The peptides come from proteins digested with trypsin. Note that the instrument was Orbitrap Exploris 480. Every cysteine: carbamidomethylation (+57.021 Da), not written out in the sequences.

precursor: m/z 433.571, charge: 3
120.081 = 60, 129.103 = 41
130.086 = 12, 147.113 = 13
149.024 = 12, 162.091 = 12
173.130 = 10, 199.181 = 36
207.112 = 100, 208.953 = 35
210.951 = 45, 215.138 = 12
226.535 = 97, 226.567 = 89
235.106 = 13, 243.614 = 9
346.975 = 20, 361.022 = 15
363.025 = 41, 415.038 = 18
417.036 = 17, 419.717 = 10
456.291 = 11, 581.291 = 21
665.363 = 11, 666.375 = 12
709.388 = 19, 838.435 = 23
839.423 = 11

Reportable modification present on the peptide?
The answer is no.

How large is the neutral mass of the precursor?
That works out to 1297.691 Da: (m/z − 1.00728) × 3.

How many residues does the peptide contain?
11 residues.

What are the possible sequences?
SFLLEKADTFK (very strong)

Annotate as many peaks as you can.
a2 207.11 | Imm-F 120.08 | y1-H2O 129.10 | y7 838.44 | y5 581.29 | y6 709.39 | y1 147.11 | b2 235.11 | y1-NH3 130.09 | y7²⁺ 419.72

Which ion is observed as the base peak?
The m/z 207.112 peak is a2, meaning the first 2 residues (SF), charge 1+, minus CO.